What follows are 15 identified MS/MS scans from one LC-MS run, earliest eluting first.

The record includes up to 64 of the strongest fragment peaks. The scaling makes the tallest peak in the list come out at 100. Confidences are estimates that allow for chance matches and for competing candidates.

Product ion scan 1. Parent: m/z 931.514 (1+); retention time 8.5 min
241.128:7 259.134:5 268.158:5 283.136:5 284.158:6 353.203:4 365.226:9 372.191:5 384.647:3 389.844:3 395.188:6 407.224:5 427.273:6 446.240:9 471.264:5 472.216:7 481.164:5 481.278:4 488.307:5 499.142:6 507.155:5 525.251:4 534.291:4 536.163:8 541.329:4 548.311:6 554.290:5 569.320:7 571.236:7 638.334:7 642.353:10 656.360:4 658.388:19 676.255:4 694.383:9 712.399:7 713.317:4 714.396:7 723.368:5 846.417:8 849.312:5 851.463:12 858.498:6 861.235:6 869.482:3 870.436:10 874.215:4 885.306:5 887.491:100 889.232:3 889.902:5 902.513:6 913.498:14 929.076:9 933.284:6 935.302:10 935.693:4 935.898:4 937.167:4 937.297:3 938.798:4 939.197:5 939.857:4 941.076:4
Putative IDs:
#1 TTAPVVSTR (prob. 90%)
PTMs: none
Calculated mass: 930.5134 Da
Intensity explained: 13%
Taxon: Homo sapiens
Labelled peaks:
541.329  a6
569.320  b6
638.334  b7-H2O
656.360  b7
658.388  y6
712.399  y7-NH3
913.498  precursor-H2O

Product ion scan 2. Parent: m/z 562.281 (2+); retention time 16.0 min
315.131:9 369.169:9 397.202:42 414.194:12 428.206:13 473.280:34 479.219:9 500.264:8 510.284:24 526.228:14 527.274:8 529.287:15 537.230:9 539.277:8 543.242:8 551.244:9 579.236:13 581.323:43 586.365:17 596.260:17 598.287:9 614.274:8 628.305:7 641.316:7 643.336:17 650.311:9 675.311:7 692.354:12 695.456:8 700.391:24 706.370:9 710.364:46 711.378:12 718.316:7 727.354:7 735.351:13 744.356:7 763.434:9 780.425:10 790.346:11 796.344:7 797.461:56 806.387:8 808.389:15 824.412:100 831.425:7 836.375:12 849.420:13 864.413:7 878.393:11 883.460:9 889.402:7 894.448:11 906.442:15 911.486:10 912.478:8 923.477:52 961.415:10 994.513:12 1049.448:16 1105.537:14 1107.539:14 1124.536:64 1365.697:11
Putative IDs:
#1 EAVNEAIKSY (prob. 99%)
PTMs: none
Calculated mass: 1122.5557 Da
Intensity explained: 42%
Taxon: Homo sapiens
Labelled peaks:
315.131  int(NEA)
397.202  y3
414.194  b4
428.206  int(NEAI)
510.284  y4
543.242  b5
581.323  y5
596.260  b6-H2O
614.274  b6
692.354  y6-H2O
710.364  y6
711.378  y6 M+1
727.354  b7
806.387  y7-H2O
824.412  y7
906.442  y8-NH3
923.477  y8
994.513  y9

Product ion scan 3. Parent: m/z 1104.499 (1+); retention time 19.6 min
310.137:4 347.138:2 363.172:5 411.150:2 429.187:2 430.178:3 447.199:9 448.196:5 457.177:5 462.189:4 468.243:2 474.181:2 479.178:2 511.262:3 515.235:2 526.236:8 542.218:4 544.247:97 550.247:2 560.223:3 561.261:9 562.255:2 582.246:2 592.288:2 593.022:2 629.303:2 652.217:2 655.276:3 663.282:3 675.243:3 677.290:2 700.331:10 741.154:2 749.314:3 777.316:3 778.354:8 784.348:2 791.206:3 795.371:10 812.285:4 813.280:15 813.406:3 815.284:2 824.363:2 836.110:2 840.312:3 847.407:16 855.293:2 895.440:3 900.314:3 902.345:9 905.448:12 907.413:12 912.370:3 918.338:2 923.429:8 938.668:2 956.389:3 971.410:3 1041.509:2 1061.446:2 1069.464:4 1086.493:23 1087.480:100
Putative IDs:
#1 QEFGVPHQY (prob. 99%)
PTMs: none
Calculated mass: 1103.5036 Da
Intensity explained: 65%
Taxon: Homo sapiens
Labelled peaks:
310.137  y2
363.172  int(PHQ)
447.199  y3
448.196  y3 M+1
462.189  b4
526.236  y4-H2O
544.247  y4
561.261  b5
562.255  b5 M+1
700.331  y6
795.371  b7
847.407  y7
895.440  a8
923.429  b8
1086.493  precursor-H2O
1087.480  precursor-NH3
Apparently also in the isolation window: DSPEDMHSW [z=1] - y3 429.187, y4 560.223, y5 675.243, b7 812.285

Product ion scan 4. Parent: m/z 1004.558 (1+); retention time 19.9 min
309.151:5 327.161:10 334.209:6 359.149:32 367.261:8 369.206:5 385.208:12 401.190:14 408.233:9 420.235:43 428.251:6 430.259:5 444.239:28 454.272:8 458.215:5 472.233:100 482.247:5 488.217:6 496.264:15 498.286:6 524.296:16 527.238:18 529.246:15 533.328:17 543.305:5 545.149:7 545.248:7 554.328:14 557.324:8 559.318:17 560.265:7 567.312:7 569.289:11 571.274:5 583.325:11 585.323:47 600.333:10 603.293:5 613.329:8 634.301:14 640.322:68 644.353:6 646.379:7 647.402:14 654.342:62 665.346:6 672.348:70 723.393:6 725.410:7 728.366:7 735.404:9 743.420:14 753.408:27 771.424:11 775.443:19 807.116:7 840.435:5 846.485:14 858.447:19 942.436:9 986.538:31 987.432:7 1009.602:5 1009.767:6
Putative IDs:
#1 SAAELISVSK (prob. 99%)
PTMs: none
Calculated mass: 1003.5550 Da
Intensity explained: 56%
Taxon: Homo sapiens
Labelled peaks:
359.149  b4
385.208  int(AAEL)
420.235  y4
444.239  a5
472.233  b5
533.328  y5
557.324  a6
567.312  b6-H2O
585.323  b6
644.353  a7
654.342  b7-H2O
672.348  b7
743.420  a8
753.408  b8-H2O
771.424  b8
775.443  y7
840.435  b9-H2O
846.485  y8
858.447  b9
986.538  precursor-H2O

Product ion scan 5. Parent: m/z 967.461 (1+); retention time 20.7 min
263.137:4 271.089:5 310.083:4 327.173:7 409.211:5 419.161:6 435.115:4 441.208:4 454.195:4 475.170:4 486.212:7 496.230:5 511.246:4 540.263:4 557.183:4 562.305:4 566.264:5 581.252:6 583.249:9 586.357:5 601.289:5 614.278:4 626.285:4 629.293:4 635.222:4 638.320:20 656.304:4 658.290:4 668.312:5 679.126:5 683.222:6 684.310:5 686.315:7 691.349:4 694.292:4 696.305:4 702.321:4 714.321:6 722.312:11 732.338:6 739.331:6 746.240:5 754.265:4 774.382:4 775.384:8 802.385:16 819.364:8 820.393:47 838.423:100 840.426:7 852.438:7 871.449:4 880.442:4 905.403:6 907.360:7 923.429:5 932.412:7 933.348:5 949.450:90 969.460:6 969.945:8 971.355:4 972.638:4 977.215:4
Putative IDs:
#1 EVRTGGMAF (prob. 98%)
PTMs: none
Calculated mass: 966.4593 Da
Intensity explained: 50%
Taxon: Homo sapiens
Labelled peaks:
583.249  y6
714.321  b7-NH3
722.312  y7-NH3
739.331  y7
774.382  a8
802.385  b8
820.393  y8-H2O
838.423  y8
949.450  precursor-H2O

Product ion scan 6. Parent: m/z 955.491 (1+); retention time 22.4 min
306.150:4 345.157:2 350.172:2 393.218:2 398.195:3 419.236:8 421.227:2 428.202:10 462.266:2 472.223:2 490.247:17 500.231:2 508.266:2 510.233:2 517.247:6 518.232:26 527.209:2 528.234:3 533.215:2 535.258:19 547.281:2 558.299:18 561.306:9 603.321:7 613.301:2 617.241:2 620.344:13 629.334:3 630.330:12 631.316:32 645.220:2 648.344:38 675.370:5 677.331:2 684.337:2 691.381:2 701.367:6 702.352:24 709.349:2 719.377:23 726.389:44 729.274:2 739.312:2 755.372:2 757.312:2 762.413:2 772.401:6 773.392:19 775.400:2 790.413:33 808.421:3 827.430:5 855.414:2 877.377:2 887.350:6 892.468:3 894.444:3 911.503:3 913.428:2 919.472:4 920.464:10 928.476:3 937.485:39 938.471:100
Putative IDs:
#1 QTPAHIAAF (prob. 99%)
PTMs: none
Calculated mass: 954.4923 Da
Intensity explained: 80%
Taxon: Homo sapiens
Labelled peaks:
306.150  int(PAH)
393.218  int(AHIA)
398.195  b4
419.236  int(PAHI)
517.247  b5-H2O
518.232  b5-NH3
535.258  b5
558.299  y5
561.306  int(PAHIAA)
620.344  a6
629.334  y6
630.330  b6-H2O
631.316  b6-NH3
648.344  b6
691.381  a7
701.367  b7-H2O
702.352  b7-NH3
719.377  b7
726.389  y7
762.413  a8
772.401  b8-H2O
773.392  b8-NH3
790.413  b8
827.430  y8
937.485  precursor-H2O
938.471  precursor-NH3

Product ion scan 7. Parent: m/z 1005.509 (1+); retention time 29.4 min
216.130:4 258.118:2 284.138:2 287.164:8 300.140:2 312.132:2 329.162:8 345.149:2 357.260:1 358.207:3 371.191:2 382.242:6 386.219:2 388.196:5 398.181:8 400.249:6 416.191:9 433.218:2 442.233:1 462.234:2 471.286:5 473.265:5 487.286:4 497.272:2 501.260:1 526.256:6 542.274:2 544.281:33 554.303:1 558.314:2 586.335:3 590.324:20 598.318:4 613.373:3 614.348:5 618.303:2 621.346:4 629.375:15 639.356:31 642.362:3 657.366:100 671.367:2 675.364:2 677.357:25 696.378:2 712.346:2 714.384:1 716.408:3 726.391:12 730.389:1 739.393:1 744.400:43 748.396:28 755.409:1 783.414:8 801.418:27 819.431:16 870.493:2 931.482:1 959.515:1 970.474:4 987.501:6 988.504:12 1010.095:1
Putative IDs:
#1 WAASKISGW (prob. 99%)
PTMs: none
Calculated mass: 1004.5080 Da
Intensity explained: 78%
Taxon: Homo sapiens
Labelled peaks:
216.130  int(SK)
258.118  b2
329.162  b3
358.207  int(AASK)
388.196  a4
398.181  b4-H2O
400.249  int(ASKI)
416.191  b4
462.234  y4
544.281  b5
590.324  y5
629.375  a6
639.356  b6-H2O
657.366  b6
677.357  y6
716.408  a7
726.391  b7-H2O
730.389  y7-H2O
744.400  b7
748.396  y7
783.414  b8-H2O
801.418  b8
819.431  y8
987.501  precursor-H2O

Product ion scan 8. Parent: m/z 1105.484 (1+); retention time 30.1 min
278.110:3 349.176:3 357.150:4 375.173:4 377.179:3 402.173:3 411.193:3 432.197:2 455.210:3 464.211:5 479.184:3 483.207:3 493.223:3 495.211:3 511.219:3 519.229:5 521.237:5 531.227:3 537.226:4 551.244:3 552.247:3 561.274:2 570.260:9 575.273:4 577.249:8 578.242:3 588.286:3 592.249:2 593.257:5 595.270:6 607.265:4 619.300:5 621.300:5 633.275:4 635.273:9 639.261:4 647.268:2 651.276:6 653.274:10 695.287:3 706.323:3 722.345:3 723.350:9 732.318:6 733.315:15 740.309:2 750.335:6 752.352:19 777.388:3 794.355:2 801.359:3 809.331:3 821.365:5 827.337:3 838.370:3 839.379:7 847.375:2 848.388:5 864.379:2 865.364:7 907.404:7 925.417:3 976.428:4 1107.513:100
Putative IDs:
#1 ELMYGGVSSY (prob. 90%)
PTMs: none
Calculated mass: 1104.4798 Da
Intensity explained: 10%
Taxon: Homo sapiens
Labelled peaks:
455.210  y4
537.226  b4
551.244  y6-H2O
633.275  b6-H2O
651.276  b6
722.345  a7
732.318  y7
750.335  b7
976.428  y9

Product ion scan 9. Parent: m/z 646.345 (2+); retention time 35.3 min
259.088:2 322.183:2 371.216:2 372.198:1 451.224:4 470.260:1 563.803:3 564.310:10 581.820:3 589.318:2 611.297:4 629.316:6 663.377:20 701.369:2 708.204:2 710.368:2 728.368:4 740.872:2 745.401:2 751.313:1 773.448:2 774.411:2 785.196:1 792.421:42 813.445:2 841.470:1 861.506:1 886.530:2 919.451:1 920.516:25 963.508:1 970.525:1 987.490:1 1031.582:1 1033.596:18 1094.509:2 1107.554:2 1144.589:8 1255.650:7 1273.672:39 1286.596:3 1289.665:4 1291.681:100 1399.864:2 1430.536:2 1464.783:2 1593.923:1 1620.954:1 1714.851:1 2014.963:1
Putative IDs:
#1 EELKEVIERF (prob. 99%)
PTMs: none
Calculated mass: 1290.6820 Da
Intensity explained: 71%
Taxon: Homo sapiens
Labelled peaks:
259.088  b2
322.183  y2
451.224  y3
563.803  b9^2+
564.310  y4
581.820  y9^2+
611.297  b5-H2O
629.316  b5
663.377  y5
710.368  b6-H2O
728.368  b6
774.411  y6-H2O
792.421  y6
841.470  b7
920.516  y7
970.525  b8
1033.596  y8
1291.681  precursor

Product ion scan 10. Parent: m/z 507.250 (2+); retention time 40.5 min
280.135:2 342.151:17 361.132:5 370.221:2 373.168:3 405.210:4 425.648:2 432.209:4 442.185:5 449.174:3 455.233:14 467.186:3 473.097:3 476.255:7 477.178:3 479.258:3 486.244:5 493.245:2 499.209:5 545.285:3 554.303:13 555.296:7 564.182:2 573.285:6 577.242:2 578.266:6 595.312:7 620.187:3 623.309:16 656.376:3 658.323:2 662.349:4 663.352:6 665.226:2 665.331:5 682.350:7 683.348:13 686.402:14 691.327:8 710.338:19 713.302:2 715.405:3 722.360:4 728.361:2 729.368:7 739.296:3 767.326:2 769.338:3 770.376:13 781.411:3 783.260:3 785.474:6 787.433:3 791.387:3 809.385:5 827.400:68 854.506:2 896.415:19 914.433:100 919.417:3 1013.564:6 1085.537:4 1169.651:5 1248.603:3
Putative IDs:
#1 VSGSEVLHW (prob. 99%)
PTMs: none
Calculated mass: 1012.4978 Da
Intensity explained: 57%
Taxon: Homo sapiens
Labelled peaks:
342.151  y2
361.132  int(SGSE)
373.168  int(GSEV)
405.210  b8^2+
442.185  b5-H2O
455.233  y3
479.258  int(EVLH)
554.303  y4
665.331  y5-H2O
683.348  y5
770.376  y6
781.411  a8
791.387  b8-H2O
809.385  b8
827.400  y7
896.415  y8-H2O
914.433  y8

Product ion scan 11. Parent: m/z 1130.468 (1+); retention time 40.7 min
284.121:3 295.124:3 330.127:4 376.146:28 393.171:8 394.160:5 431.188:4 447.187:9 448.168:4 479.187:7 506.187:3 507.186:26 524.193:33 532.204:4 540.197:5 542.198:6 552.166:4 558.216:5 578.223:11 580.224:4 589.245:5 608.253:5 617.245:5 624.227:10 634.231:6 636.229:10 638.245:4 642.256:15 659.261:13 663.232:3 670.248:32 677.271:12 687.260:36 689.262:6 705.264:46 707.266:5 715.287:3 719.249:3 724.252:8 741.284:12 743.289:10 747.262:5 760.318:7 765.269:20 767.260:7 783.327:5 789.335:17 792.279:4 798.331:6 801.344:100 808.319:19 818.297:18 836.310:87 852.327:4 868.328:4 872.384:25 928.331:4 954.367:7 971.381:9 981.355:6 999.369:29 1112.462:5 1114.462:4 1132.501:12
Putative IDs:
#1 EEAPDYMYL (prob. 99%)
PTMs: none
Calculated mass: 1129.4638 Da
Intensity explained: 65%
Taxon: Homo sapiens
Labelled peaks:
284.121  int(APD)
330.127  b3
376.146  int(PDY)
447.187  int(APDY)
507.186  int(PDYM)
524.193  b5-H2O
542.198  b5
670.248  int(PDYMY)
677.271  a6
687.260  b6-H2O
705.264  b6
783.327  y6-H2O
801.344  y6
808.319  a7
818.297  b7-H2O
836.310  b7
872.384  y7
971.381  a8
981.355  b8-H2O
999.369  b8
1112.462  precursor-H2O

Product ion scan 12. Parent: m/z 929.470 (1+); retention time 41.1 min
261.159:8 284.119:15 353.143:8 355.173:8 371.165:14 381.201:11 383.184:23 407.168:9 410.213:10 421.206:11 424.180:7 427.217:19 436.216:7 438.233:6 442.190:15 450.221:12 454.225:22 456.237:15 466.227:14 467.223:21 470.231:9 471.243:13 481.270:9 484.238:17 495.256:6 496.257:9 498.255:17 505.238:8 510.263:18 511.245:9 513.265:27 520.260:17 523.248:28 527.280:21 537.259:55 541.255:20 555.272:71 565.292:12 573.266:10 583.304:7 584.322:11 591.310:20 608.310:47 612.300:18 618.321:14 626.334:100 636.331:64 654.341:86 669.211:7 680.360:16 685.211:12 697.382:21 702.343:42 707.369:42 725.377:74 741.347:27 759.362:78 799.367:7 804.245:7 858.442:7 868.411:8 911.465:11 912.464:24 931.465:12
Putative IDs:
#1 AVGPESLAW (prob. 99%)
PTMs: none
Calculated mass: 928.4654 Da
Intensity explained: 45%
Taxon: Homo sapiens
Labelled peaks:
284.119  int(GPE)
383.184  int(VGPE)
427.217  int(PESL)
436.216  b5-H2O
454.225  b5
498.255  int(PESLA)
513.265  a6
523.248  b6-H2O
541.255  b6
636.331  b7-H2O
654.341  b7
697.382  a8
702.343  y6
707.369  b8-H2O
725.377  b8
741.347  y7-H2O
759.362  y7
858.442  y8
911.465  precursor-H2O

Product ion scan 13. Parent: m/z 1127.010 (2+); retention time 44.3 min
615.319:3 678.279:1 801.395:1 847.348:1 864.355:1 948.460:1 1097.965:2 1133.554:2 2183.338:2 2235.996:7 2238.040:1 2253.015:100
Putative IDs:
#1 SQGYNQWQQGQFWGQKPW (prob. 90%)
PTMs: none
Calculated mass: 2252.0188 Da
Intensity explained: 90%
Taxon: Homo sapiens
Labelled peaks:
615.319  y5
678.279  b6
801.395  y6
864.355  b7
948.460  y7
1133.554  y9
2253.015  precursor

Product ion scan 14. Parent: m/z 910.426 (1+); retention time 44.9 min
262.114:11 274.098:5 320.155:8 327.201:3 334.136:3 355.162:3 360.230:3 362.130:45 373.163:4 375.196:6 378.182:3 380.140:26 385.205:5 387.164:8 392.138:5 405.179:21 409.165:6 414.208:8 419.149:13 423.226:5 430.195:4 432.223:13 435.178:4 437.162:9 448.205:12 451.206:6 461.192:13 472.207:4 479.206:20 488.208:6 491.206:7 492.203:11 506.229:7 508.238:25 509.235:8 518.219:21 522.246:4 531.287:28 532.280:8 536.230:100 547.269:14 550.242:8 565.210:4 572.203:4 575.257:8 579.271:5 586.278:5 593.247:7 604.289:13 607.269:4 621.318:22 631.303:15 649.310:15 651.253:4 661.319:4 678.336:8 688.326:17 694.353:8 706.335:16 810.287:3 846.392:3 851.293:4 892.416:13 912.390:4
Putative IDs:
#1 DTYVGIGW (prob. 99%)
PTMs: none
Calculated mass: 909.4232 Da
Intensity explained: 58%
Taxon: Homo sapiens
Labelled peaks:
262.114  y2
320.155  int(YVG)
327.201  int(VGIG)
375.196  y3
380.140  b3
414.208  y4-H2O
432.223  y4
451.206  a4
461.192  b4-H2O
479.206  b4
508.238  a5
509.235  a5 M+1
518.219  b5-H2O
531.287  y5
536.230  b5
621.318  a6
631.303  b6-H2O
649.310  b6
678.336  a7
688.326  b7-H2O
694.353  y6
706.335  b7
892.416  precursor-H2O

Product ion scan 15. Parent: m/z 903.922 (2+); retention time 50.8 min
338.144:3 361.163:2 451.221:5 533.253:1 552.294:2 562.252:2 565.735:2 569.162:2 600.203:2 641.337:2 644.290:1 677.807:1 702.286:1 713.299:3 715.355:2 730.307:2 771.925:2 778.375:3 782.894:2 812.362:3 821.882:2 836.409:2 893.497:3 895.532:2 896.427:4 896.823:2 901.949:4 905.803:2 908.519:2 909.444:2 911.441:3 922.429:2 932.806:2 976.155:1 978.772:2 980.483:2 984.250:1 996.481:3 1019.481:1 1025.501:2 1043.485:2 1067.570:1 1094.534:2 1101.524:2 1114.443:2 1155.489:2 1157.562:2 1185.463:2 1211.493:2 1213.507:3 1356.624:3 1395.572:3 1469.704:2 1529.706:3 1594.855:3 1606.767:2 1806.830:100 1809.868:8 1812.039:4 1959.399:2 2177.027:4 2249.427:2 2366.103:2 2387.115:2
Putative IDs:
#1 [Acetyl]-SAHLQWMVVRNCSSF (prob. 90%)
PTMs: acetylation on the N-terminus
Calculated mass: 1805.8341 Da
Intensity explained: 55%
Taxon: Homo sapiens
Labelled peaks:
338.144  b3
451.221  b4
562.252  b5-NH3
713.299  y6
812.362  y7
896.427  b7
911.441  y8
1094.534  b9
1211.493  y10-NH3
1356.624  y11
1469.704  y12
1606.767  y13
1806.830  precursor

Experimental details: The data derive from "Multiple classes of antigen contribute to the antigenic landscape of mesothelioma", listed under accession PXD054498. Organism: Homo sapiens. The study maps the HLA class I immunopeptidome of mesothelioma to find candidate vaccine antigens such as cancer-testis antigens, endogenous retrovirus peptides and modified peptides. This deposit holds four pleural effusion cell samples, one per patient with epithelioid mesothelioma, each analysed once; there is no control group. Conditions of this sample: material: pleural effusion cells; clinical group: epithelioid malignant pleural mesothelioma; extract: HLA class I peptides (W6/32 immunoprecipitation). Proteolytic digestion was not part of the sample preparation. The measurements were made on Bruker Daltonics timsTOF series.